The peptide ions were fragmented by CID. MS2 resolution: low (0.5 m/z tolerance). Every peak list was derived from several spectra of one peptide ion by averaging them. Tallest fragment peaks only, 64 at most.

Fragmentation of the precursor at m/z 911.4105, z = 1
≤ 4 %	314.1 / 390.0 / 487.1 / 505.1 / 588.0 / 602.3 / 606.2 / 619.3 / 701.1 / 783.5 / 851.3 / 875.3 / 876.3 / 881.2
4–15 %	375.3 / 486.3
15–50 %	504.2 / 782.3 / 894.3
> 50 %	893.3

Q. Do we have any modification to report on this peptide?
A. No, none.

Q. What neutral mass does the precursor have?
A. It comes to 910.403 Da, via (m/z − 1.00728) × 1.

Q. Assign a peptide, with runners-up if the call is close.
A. EYDESLR (almost certain)

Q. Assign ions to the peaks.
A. 893.3 [precursor-H2O] | 504.2 [y4] | 782.3 [y6] | 375.3 [y3] | 619.3 [y5] | 505.1 [y4 M+1]

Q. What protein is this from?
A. Small ribosomal subunit protein uS9 (rpsI, P0A7X3), residues 89 to 95.

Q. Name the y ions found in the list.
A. y3, y4, y5 and y6.

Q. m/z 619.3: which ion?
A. m/z 619.3 corresponds to y5, i.e. the last 5 residues (DESLR), charge 1+.